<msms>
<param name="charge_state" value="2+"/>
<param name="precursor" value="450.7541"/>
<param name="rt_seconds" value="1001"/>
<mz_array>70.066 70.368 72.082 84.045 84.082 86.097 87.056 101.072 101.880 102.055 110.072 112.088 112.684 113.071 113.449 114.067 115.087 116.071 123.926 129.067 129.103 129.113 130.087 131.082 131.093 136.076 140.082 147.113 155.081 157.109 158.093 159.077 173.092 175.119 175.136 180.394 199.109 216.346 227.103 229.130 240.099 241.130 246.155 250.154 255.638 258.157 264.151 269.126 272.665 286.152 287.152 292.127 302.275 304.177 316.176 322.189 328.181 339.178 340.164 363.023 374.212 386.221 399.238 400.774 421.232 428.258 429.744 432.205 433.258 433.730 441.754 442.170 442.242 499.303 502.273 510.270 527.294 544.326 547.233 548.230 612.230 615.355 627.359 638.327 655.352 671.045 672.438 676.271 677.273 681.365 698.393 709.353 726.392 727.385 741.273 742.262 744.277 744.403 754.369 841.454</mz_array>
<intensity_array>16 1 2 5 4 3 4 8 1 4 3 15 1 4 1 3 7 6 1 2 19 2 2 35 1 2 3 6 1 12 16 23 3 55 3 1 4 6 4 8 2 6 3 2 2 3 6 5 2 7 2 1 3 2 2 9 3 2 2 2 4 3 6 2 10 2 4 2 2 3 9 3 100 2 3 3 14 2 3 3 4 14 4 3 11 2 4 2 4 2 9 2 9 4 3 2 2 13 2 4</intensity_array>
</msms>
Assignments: 175.119 [y1] | 246.155 [y2] | 374.212 [y3] | 502.273 [y4] | 615.355 [y5] | 744.403 [y6] | 286.152 [b2] | 399.238 [b3] | 527.294 [b4] | 264.151 [b4++] | 655.352 [b5] | 328.181 [b5++] | 726.392 [b6] | 157.109 [y1-H2O] | 158.093 [y1-NH3] | 229.130 [y2-NH3] | 727.385 [y6-NH3] | 269.126 [b2-NH3] | 510.270 [b4-NH3] | 255.638 [b4-NH3++] | 638.327 [b5-NH3] | 129.113 [a1] | 258.157 [a2] | 499.303 [a4] | 627.359 [a5] | 698.393 [a6] | 441.754 [precursor-H2O++] | 442.242 [precursor-NH3++] | 84.045 [imm. E-H2O] | 86.097 [imm. L/I] | 101.072 [imm. Q] | 102.055 [imm. E] | 112.088 [imm. R-NH3]
Top candidate: RELQQAR
Match confidence: 0.99
Chemical formula: C36H65N15O12
Calculated monoisotopic mass: 899.4937 Da
Explained intensity: 57%
Bond coverage: 6 of 6
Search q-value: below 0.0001
Protein: Uncharacterized protein (Esi_0220_0024, D8LIM9)
Organism: Ectocarpus siliculosus
Neutral mass: 899.494 Da

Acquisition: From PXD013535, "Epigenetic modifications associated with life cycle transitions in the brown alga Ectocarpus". Biological source: Ectocarpus siliculosus. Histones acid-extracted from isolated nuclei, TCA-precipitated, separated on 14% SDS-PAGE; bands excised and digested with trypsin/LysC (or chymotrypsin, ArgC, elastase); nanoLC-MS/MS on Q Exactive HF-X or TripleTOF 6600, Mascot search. Recorded for this sample: strain: Ec32; material: histones from isolated nuclei; extract: acid-extracted histones, SDS-PAGE gel band, protease digest. Protease for the digest: trypsin. How were the spectra acquired? On Q Exactive HF-X, using HCD.